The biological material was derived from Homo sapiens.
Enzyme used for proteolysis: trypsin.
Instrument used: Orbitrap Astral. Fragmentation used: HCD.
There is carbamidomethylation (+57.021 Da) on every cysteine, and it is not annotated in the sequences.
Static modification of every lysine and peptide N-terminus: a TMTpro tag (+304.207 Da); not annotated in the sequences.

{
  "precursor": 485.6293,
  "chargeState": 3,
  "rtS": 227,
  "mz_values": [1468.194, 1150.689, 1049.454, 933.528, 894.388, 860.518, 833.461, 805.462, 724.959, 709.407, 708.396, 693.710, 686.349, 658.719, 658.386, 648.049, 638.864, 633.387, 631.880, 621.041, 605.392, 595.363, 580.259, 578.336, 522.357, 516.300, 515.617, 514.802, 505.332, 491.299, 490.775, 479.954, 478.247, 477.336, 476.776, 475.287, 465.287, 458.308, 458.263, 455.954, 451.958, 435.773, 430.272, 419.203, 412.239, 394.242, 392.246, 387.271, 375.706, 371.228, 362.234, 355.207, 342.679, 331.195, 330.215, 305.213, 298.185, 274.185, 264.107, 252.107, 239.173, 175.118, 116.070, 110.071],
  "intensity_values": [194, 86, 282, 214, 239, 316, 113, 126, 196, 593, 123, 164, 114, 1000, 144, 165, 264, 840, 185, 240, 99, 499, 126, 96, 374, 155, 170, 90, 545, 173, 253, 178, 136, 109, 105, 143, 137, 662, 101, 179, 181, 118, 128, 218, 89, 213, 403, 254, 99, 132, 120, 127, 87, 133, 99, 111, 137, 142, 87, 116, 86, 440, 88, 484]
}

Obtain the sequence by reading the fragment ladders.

Precursor m/z 485.6293 at 3+ works out to 1453.866 Da neutral mass.

y ions, from the C-terminus, starting at water plus a proton (19.018):
y1 175.118: +156.100 = R
y2 274.185: +99.067 = V
y3 387.271: +113.086 = L/I
y4 458.308: +71.037 = A
y5 595.363: +137.055 = H
y6 709.407: +114.044 = N
Step from the final y ion to the whole peptide (MH+): 745.47 = a stretch that the mass alone does not identify

The b series goes from the N-terminus, and its starting value is a proton (1.007):
b1 392.246: +391.239 = S with the terminal +304.21
b2 505.332: +113.086 = L/I
b3 633.387: +128.055 = Q
b5 860.518: +227.131 = tentatively A + R, or L/I + N, or Q + V, order unknown

Given the precursor mass, the b ion at 633.387 and the y ion at 709.407 break bonds that are 113.09 apart: L/I

For the matched peptide, SLQLNHALVR, the calculated mass is 1453.869 Da. The mass differences alone cannot distinguish L from I.

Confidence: confident
Fragment matches: 175.118: y_1 +R, 274.185: y_2 +V, 387.271: y_3 +L, 458.308: y_4 +A, 595.363: y_5 +H, 298.185: y_5++, 709.407: y_6 +N, 355.207: y_6++, 392.246: b_1 +S, 505.332: b_2 +L, 633.387: b_3 +Q, 860.518: b_5 +LN, 578.336: y_5-NH3, 805.462: y_7-NH3, 933.528: y_8-NH3, 490.775: b_6-NH3++, 631.880: b_9-H2O++, 477.336: a_2, 605.392: a_3, 479.954: precursor-NH3+++, 252.107: internal NH, 110.071: imm(H), 305.213: cleaved tag